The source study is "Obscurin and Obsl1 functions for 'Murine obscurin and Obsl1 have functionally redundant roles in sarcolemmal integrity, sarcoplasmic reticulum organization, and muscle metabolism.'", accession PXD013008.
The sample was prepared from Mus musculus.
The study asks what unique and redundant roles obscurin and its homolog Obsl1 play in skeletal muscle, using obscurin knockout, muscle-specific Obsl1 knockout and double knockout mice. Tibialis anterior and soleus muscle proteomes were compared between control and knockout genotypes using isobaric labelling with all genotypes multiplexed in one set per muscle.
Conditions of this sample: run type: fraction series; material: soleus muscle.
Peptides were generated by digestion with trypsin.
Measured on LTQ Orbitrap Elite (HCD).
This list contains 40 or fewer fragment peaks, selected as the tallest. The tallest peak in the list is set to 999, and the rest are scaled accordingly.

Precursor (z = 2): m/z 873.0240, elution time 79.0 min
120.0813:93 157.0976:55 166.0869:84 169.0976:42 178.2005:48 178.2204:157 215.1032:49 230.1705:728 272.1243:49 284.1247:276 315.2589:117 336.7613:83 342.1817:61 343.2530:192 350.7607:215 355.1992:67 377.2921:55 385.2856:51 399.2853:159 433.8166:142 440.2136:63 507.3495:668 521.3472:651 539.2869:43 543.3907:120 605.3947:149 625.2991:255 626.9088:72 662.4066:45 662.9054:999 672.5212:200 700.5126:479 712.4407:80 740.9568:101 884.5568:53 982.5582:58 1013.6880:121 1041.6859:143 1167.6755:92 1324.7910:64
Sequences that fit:
1. (tmt)-LK(tmt)PPFPADVGVF: high
Calculated monoisotopic mass: 1744.0329 Da
Share of listed intensity explained: 60%
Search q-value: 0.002
Organism: Mus musculus
Cleavage: one end was not made by the enzyme
Peaks accounted for: [(120.0813, "immonium F"), (166.0869, "y(1)"), (230.1705, "intact tag"), (272.1243, "DVG internal"), (284.1247, "PAD internal"), (315.2589, "a(1)"), (342.1817, "PPF internal"), (343.2530, "b(1)"), (440.2136, "PADVG internal"), (539.2869, "PADVGV internal"), (605.3947, "b(7) 2+"), (625.2991, "PPFPAD internal"), (662.9054, "b(8) 2+"), (672.5212, "a(2)"), (700.5126, "b(2)"), (712.4407, "b(9) 2+"), (740.9568, "b(10) 2+"), (1013.6880, "a(5)"), (1041.6859, "b(5)"), (1324.7910, "b(8)")]